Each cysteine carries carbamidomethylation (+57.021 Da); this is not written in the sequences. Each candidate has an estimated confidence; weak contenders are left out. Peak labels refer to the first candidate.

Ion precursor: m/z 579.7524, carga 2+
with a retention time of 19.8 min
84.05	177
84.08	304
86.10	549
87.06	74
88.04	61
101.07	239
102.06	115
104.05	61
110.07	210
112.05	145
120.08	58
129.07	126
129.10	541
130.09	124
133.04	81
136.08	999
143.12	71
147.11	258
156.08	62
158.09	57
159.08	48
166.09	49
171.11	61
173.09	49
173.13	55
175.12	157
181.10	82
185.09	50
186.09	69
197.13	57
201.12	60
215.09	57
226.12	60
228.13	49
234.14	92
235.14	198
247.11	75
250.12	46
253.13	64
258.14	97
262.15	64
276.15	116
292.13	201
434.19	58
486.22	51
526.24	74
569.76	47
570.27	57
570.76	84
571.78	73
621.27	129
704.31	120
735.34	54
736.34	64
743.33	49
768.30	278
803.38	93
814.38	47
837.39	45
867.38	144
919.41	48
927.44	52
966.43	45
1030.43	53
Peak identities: 147.11 [y1 +K] | 276.15 [y2 +E] | 621.27 [y5 +TED] | 768.30 [y6 +M[+15.9949]] | 867.38 [y7 +V] | 434.19 [y7^2+] | 129.07 [b2 +GA] | 292.13 [b3 +Y] | 129.10 [y1-18] | 130.09 [y1-17] | 258.14 [y2-18] | 704.31 [y6-64] | 803.38 [y7-64] | 101.07 [a2] | 84.05 [imm(E-18)] | 84.08 [imm(K-17)] | 88.04 [imm(D)] | 102.06 [imm(E)] | 104.05 [imm(M)] | 136.08 [imm(Y)]
Peptide: GAYVM[+15.9949]TEDEK - 99%
Formula: C48H75N11O20S; Precursor mass error: -0.7 ppm; Matched intensity: 54%; Bond coverage: 6 of 9; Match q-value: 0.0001; Protein's organism: Giardia intestinalis; Order not shown by the fragments: G1-A2, T6-D8

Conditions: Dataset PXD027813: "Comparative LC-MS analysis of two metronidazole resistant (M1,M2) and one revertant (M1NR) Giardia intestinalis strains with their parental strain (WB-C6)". Taxon: Giardia lamblia ATCC 50803. The sample: material: trophozoite cells; medium: TYI-S-33; strain: WB-C6; genotype: parental, metronidazole sensitive. The protease used was trypsin. Instrument: Q Exactive Plus (fragmentation by HCD).